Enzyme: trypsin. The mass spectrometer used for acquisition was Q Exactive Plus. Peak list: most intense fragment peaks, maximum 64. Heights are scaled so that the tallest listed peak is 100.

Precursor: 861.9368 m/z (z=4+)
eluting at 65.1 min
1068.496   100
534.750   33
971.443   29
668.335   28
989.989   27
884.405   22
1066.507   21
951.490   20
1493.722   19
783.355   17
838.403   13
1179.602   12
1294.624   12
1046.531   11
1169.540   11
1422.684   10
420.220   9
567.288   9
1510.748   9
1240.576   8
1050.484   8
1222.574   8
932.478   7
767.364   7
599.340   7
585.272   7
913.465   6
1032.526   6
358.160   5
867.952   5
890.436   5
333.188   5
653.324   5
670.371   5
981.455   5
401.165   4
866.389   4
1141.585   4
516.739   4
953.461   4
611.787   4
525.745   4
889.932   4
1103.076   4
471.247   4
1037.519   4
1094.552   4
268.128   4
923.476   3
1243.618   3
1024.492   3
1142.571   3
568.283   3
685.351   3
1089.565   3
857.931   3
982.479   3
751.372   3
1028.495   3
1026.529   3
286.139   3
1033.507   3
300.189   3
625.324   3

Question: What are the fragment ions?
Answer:
y3 +SAR 333.188
y4 +S 420.220
y5 +F 567.288
y6 +T 668.335
y7 +D 783.355
y8 +T 884.405
y9 +S 971.443
y10 +P 1068.496
y10^2 534.750
y11 +T 1169.540
y11^2 585.272
y12 +A 1240.576
b3 +TVV 300.189
b6 +TDH 653.324
b7 +N 767.364
b8 +A 838.403
b9 +I 951.490
b10 +D 1066.507
b11 +L 1179.602
b12 +D 1294.624
b13 +Q 1422.684
b14 +A 1493.722
b16^2 +KI 867.952
b17^2 +E 932.478
b18^2 +D 989.989
b19^2 +L 1046.531
b20^2 +L 1103.076
y10-H2O 1050.484
y10-H2O^2 525.745
y12-H2O 1222.574
y12-H2O^2 611.787
b17-H2O^2 923.476
b19-H2O^2 1037.519
b20-NH3^2 1094.552
a6 625.324
TPS-H2O internal 268.128
TPS internal 286.139
IED internal 358.160
PSTD internal 401.165
IEDL internal 471.247

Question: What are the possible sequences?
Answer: TVVTDHNAIDLDQAKIEDLLATPSTDTFSSAR
Posterior probability: 99%

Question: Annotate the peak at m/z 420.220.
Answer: At m/z 420.220: y4, corresponding to the last 4 residues (SSAR), charge 1+.